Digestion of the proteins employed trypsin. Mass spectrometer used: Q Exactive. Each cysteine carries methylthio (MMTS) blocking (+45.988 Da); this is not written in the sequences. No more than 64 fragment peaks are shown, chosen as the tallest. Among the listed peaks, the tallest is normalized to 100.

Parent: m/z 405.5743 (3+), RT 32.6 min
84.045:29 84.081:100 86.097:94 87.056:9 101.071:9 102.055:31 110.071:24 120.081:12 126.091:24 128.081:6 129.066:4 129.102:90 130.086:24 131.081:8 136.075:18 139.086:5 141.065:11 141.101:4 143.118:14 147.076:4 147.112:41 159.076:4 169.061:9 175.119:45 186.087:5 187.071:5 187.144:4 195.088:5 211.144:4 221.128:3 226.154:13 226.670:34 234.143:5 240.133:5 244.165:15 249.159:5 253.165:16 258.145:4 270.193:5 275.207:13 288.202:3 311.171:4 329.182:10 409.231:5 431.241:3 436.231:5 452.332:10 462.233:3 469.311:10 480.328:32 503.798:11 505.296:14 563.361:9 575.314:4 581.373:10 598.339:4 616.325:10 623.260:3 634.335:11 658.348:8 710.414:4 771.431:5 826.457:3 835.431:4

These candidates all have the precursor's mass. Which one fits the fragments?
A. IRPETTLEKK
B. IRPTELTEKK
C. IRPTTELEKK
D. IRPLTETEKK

The answer is IRPLTETEKK, option D.

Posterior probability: 99%
Fragment assignments:
84.045 → imm E-H2O
84.081 → imm K-NH3
86.097 → imm L/I
102.055 → imm E
129.102 → y1-H2O
130.086 → y1-NH3
147.112 → y1
175.119 → b3-H2O++
253.165 → b2-NH3
270.193 → b2
275.207 → y2
452.332 → a4
480.328 → b4
505.296 → y4
563.361 → b5-H2O
581.373 → b5
616.325 → y5-H2O
634.335 → y5
710.414 → b6